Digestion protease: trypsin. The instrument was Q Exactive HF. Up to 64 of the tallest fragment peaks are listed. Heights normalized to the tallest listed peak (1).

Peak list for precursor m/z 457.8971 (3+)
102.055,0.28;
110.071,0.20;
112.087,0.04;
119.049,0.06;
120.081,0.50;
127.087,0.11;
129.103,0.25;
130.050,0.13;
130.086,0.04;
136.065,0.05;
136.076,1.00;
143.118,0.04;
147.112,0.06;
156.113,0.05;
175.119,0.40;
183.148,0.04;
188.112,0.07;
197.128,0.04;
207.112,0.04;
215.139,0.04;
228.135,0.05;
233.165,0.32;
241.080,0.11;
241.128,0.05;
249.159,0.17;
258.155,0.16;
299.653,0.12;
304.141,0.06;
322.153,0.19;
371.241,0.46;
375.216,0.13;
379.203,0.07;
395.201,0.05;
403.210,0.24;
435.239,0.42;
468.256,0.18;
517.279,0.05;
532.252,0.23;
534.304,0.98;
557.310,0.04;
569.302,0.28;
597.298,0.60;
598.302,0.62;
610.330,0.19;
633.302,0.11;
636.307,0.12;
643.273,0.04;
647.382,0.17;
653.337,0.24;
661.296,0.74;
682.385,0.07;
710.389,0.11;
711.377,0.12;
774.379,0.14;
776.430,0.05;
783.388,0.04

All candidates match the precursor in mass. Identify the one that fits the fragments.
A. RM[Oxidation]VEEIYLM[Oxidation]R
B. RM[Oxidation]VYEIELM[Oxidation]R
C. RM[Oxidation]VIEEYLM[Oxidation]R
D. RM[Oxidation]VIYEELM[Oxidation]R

Candidate A: RM[Oxidation]VEEIYLM[Oxidation]R. How many b and y ions match? 11 for A, 5 for B, 8 for C and 5 for D.

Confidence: 99%
Fragment annotation:
Imm-Y	136.08
y4-CH4SO	534.30
b5	661.30
y4	598.30
b5-CH4SO	597.30
y3-CH4SO	371.24
y3	435.24
y1	175.12
Imm-E	102.06
b3	403.21
b4	532.25
y2	322.15
b4-CH4SO	468.26
y5-CH4SO	647.38
y2-CH4SO	258.16
b6	774.38
a3	375.22
y5	711.38
y4²⁺	299.65
a5	633.30
b2	304.14
y6-CH4SO	776.43
Imm-R-NH3	112.09